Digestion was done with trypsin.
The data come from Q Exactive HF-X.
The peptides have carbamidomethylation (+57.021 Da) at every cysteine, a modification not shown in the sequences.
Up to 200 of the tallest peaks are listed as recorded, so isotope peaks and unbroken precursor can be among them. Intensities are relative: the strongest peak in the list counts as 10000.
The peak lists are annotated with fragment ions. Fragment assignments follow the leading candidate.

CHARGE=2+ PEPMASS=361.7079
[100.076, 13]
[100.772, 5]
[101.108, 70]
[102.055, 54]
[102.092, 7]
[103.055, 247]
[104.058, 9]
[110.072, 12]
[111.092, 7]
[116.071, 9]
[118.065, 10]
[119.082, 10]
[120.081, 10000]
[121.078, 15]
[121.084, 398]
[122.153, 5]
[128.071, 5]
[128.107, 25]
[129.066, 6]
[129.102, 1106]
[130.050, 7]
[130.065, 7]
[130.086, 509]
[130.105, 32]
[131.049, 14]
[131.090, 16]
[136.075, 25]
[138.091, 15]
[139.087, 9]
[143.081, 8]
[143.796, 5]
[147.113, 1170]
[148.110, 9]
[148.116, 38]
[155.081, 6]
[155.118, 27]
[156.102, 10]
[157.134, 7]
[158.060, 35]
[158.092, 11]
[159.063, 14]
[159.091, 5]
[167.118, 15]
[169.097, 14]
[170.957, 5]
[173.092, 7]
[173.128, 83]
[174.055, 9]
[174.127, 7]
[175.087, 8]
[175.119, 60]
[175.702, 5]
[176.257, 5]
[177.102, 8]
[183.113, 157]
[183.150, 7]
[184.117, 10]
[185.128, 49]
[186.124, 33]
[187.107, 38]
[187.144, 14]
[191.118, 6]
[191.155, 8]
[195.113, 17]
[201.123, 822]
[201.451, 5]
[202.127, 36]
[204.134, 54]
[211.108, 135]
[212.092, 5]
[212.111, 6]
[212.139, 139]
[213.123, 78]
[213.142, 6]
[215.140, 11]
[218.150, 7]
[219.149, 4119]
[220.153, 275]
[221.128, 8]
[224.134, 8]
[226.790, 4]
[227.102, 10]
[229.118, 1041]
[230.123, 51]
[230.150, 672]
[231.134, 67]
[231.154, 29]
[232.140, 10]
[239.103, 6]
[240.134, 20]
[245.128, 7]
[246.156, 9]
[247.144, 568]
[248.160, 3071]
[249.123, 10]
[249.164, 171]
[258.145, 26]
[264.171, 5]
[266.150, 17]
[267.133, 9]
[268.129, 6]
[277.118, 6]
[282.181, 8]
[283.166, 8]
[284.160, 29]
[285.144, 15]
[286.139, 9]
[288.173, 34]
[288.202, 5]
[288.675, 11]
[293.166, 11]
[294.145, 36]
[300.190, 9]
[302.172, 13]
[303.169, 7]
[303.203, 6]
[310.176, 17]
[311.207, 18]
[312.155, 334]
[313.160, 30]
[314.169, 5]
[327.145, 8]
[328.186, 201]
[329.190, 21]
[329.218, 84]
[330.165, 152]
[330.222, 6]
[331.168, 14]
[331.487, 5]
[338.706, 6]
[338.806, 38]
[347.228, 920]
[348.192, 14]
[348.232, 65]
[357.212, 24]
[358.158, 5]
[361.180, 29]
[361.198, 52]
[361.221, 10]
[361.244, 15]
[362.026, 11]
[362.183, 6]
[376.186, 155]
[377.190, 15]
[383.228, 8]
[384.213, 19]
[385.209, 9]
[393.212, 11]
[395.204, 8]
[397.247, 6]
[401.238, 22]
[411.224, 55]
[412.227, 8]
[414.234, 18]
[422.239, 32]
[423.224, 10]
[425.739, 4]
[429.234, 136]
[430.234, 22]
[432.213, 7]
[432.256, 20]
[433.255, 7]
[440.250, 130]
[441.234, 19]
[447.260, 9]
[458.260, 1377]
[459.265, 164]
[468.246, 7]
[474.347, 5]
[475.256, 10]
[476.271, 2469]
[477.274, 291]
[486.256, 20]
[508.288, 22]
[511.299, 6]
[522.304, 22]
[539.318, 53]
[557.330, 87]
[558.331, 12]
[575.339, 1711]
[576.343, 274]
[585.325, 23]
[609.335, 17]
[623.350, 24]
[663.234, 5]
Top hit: unknown